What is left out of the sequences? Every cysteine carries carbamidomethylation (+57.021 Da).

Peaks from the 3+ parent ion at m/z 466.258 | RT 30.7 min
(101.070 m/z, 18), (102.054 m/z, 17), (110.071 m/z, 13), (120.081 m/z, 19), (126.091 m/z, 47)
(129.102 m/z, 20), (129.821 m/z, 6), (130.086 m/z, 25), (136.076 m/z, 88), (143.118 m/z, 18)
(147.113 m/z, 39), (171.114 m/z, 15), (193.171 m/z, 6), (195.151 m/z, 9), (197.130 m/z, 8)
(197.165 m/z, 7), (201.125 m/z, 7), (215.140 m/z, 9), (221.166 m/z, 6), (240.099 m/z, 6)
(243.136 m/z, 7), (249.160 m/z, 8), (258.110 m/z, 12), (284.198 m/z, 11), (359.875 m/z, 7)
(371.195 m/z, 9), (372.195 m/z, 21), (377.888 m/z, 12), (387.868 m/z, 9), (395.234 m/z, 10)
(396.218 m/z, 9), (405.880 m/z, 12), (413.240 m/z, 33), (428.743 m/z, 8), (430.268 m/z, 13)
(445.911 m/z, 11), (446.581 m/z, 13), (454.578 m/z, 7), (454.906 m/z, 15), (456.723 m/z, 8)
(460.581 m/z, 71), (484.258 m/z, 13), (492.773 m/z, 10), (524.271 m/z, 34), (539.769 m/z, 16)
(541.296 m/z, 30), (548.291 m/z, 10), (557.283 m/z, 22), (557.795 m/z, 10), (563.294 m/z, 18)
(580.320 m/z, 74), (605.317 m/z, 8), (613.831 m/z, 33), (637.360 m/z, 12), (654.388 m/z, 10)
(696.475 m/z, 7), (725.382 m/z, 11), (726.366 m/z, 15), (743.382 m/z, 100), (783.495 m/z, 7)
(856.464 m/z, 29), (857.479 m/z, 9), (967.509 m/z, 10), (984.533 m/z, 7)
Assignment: (ac)-KLEQLYNRYK 99%
Chemical formula: C64H101N17O18; Species: Homo sapiens; Neutral mass: 1395.752 Da; Order not fixed by the main ion series: N7-Y9
Peak assignments:
| m/z | ion |
|---|---|
| 101.07 | immonium Q |
| 102.05 | immonium E |
| 129.10 | y1-H2O+ |
| 130.09 | y1-NH3+ |
| 136.08 | immonium Y |
| 143.12 | a1+ |
| 147.11 | y1+ |
| 171.11 | b1+ |
| 215.14 | internal-LE-CO |
| 240.10 | internal-EQ-H2O |
| 243.14 | internal-LE |
| 258.11 | internal-EQ |
| 284.20 | b2+ |
| 371.20 | internal-LEQ |
| 372.20 | y5++ |
| 395.23 | b3-H2O+ |
| 396.22 | b3-NH3+ |
| 413.24 | b3+ |
| 428.74 | y6++ |
| 460.58 | precursor-NH3+++ |
| 484.26 | y7-NH3++ |
| 492.77 | y7++ |
| 524.27 | b4-NH3+ |
| 541.30 | b4+ |
| 548.29 | y8-H2O++ |
| 557.28 | y8++ |
| 563.29 | y4-NH3+ |
| 580.32 | y4+ |
| 605.32 | y9-NH3++ |
| 613.83 | y9++ |
| 637.36 | b5-NH3+ |
| 654.39 | b5+ |
| 726.37 | y5-NH3+ |
| 743.38 | y5+ |
| 856.46 | y6+ |
| 967.51 | y7-NH3+ |
| 984.53 | y7+ |

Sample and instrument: Sample from Homo sapiens. For digestion, trypsin was used. Which fragmentation method? HCD.